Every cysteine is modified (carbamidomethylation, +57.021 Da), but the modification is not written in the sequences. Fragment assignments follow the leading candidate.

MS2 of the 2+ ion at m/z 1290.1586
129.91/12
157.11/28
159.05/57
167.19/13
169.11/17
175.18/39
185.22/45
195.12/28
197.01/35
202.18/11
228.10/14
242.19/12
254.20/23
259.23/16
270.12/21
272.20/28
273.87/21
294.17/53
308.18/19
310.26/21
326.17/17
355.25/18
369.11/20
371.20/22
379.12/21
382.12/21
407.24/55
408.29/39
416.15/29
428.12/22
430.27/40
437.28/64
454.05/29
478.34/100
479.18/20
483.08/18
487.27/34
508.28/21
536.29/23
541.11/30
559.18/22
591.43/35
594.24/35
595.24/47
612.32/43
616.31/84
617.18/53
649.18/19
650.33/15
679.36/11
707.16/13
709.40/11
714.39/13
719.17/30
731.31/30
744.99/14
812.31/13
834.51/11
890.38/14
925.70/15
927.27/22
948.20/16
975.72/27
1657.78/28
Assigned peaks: y_1+ (175.18); y_3+ (416.15); y_4+ (487.27); y_5+ (616.31); y_6+ (731.31); y_17++ (927.27); y_18++ (975.72); b_2+ (185.22); b_3+ (272.20); b_5+ (559.18); y_6-NH3+ (714.39); b_2-H2O+ (167.19); b_3-H2O+ (254.20); b_5-H2O+ (541.11); b_6-H2O+ (612.32); b_7-H2O+ (709.40); a_4+ (430.27); a_2+ or y_1-H2O+ (157.11); immonium W (159.05)
Peptide: SPSWTAPPVIALQNGLSEDEALQR, 0.90
Molecular formula: C113H179N31O38
Calculated monoisotopic mass: 2578.3027 Da
Explained intensity: 35%
Backbone bonds with an ion: 10 of 23
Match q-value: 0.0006
Observed mass: 2578.303 Da
Order taken from the database: S1-P2, W4-T5, P8-E18, L22-Q23

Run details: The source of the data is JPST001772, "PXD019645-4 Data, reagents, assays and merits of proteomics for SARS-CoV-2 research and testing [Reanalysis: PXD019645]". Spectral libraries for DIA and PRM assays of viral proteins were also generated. The peptides result from digestion with trypsin. Measurements were performed with Orbitrap Fusion Lumos as the instrument. The fragment scans are low resolution (about ±0.5 m/z).